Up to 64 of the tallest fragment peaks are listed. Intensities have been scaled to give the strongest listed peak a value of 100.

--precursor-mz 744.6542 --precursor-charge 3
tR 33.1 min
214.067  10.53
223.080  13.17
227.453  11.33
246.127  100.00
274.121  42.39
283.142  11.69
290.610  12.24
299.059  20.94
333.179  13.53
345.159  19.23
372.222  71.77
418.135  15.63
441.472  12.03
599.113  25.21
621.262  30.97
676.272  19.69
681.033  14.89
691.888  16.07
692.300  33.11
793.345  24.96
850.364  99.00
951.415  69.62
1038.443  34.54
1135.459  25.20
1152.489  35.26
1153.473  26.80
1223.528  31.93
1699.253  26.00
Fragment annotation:
* 333.179 = y2 +E(+57.02)K
* 621.262 = y4 +C(+57.02)Q
* 692.300 = y5 +A
* 793.345 = y6 +T
* 850.364 = y7 +G
* 951.415 = y8 +T
* 1038.443 = y9 +S
* 1152.489 = y10 +N
* 1223.528 = y11 +A
* 274.121 = b2 +C(+57.02)I
* 345.159 = b3 +A
* 1135.459 = y10-NH3
* 676.272 = b6-NH3
* 246.127 = a2
Top candidate: C(+57.02)IAYNAGC(+57.02)VANSTGTAC(+57.02)QE(+57.02)K
Confidence: 0.75
Other possibilities: something unlisted (0.25)

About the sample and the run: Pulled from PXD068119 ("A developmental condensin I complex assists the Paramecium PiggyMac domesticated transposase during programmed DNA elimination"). Taxon: Paramecium tetraurelia. Protease used: trypsin. Note that the instrument was timsTOF Pro 2.